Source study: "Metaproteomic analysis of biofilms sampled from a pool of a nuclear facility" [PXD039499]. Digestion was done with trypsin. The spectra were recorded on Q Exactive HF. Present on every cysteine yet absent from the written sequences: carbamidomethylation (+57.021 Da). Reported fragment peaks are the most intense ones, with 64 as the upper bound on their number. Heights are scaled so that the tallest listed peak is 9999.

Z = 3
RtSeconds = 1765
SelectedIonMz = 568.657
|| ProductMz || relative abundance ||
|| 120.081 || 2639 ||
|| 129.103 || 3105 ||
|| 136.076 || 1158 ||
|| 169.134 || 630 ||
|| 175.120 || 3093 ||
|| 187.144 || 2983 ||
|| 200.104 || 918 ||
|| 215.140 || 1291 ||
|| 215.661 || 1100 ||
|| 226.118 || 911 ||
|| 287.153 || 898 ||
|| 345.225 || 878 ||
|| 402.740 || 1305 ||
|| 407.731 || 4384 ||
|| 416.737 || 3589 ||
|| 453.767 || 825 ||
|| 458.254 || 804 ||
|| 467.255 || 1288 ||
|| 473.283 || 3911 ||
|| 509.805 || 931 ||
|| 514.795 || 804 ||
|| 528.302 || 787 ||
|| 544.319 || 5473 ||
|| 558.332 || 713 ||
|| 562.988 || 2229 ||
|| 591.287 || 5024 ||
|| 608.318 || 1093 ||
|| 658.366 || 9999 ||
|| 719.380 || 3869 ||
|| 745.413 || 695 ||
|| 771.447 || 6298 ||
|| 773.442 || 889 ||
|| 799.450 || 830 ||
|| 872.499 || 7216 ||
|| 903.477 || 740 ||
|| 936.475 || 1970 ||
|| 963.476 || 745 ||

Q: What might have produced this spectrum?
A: FRATDKLTLNAQAVR
Chance of being right: 0.99

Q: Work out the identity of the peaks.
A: y1 +R (175.120); y3 +AV (345.225); y4 +Q (473.283); y5 +A (544.319); y6 +N (658.366); y7 +L (771.447); y8 +T (872.499); b5 (591.287); b6 +K (719.380); b7²⁺ +L (416.737); b8²⁺ +T (467.255); b2-NH3 (287.153); b4-H2O (458.254); b7-H2O²⁺ (407.731); b9-H2O²⁺ (514.795); parent-NH3³⁺ (562.988); LT-CO internal (187.144); AQ internal (200.104); LT internal (215.140); immonium F (120.081)

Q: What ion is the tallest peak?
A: m/z 658.366 is y6: the last 6 residues (NAQAVR), charge 1+.

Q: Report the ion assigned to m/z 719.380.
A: The peak at m/z 719.380 belongs to b6, i.e. the first 6 residues (FRATDK), charge 1+.

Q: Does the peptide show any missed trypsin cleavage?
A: After R2 and K6; 2 in total.

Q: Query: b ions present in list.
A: b5, b6, b7 and b8.